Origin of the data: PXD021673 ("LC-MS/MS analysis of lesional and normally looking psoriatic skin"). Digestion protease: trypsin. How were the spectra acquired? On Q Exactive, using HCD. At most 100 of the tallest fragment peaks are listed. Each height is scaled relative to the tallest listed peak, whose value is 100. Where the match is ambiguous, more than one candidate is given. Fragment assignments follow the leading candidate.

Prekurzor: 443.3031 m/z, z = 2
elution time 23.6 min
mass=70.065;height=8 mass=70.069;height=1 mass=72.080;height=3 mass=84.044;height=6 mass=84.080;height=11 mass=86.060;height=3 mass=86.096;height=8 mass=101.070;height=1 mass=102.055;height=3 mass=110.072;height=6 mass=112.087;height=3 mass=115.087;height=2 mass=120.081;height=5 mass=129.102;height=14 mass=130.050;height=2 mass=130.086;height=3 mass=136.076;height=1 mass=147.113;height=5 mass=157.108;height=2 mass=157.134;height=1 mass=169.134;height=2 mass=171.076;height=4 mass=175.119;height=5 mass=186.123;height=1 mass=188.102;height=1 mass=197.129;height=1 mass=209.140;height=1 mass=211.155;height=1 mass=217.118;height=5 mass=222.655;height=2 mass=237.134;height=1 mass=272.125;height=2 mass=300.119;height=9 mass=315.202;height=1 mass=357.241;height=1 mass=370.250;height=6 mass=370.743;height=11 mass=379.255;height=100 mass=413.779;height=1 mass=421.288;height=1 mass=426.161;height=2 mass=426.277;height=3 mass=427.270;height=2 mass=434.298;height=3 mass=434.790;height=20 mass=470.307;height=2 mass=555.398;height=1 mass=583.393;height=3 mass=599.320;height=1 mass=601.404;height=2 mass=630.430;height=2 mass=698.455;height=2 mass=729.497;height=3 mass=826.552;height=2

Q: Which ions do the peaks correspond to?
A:
mz,ion
147.113,y1 +K
630.430,y5
729.497,y6 +V
470.307,b4
583.393,b5 +L
370.250,b6²⁺ +R
129.102,y1-H2O
130.086,y1-NH3
555.398,a5
434.298,p-H2O²⁺
434.790,p-NH3²⁺
72.080,imm. V
84.080,imm. K-NH3
86.096,imm. L/I
112.087,imm. R-NH3

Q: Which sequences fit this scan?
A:
#1 RVLTLRK, very strong

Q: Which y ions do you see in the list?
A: y1, y5 and y6.

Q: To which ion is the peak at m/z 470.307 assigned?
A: m/z: 470.307 | Ion: b4 | Description: the first 4 residues (RVLT), charge 1+